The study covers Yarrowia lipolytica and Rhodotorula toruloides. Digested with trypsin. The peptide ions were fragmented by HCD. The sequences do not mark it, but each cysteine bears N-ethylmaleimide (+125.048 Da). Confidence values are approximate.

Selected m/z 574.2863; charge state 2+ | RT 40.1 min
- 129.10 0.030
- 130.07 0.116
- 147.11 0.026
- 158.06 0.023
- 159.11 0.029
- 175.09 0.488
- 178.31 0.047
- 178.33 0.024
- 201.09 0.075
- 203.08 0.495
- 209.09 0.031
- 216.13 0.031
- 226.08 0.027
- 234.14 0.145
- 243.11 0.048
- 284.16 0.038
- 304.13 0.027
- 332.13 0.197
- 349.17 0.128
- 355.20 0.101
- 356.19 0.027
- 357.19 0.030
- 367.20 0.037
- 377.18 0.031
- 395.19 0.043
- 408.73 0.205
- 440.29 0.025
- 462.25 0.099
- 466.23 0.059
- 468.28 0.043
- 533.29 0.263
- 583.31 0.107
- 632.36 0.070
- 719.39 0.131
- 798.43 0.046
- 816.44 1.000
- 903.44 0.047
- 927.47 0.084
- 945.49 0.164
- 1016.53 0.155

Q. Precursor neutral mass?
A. Subtract 1.00728 from the m/z and multiply the result by 2: 1146.558 Da.

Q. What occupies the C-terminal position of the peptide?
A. Lysine, K.

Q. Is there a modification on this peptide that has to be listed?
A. None.

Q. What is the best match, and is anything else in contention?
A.
* MAEPSVAIDSK (confidence 0.99)

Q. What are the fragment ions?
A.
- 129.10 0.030 y1-H2O
- 130.07 0.116 none
- 147.11 0.026 y1
- 158.06 0.023 none
- 159.11 0.029 none
- 175.09 0.488 a2
- 178.31 0.047 none
- 178.33 0.024 none
- 201.09 0.075 internal-AE
- 203.08 0.495 b2
- 209.09 0.031 none
- 216.13 0.031 y2-H2O
- 226.08 0.027 none
- 234.14 0.145 y2
- 243.11 0.048 none
- 284.16 0.038 none
- 304.13 0.027 a3
- 332.13 0.197 b3
- 349.17 0.128 y3
- 355.20 0.101 internal-PSVA
- 356.19 0.027 none
- 357.19 0.030 none
- 367.20 0.037 none
- 377.18 0.031 none
- 395.19 0.043 none
- 408.73 0.205 y8^2+
- 440.29 0.025 none
- 462.25 0.099 y4
- 466.23 0.059 none
- 468.28 0.043 internal-PSVAI
- 533.29 0.263 y5
- 583.31 0.107 internal-PSVAID
- 632.36 0.070 y6
- 719.39 0.131 y7
- 798.43 0.046 y8-H2O
- 816.44 1.000 y8
- 903.44 0.047 none
- 927.47 0.084 y9-H2O
- 945.49 0.164 y9
- 1016.53 0.155 y10

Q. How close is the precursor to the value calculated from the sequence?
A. The calculated value is m/z 574.2868, and the resulting error is -0.9 ppm.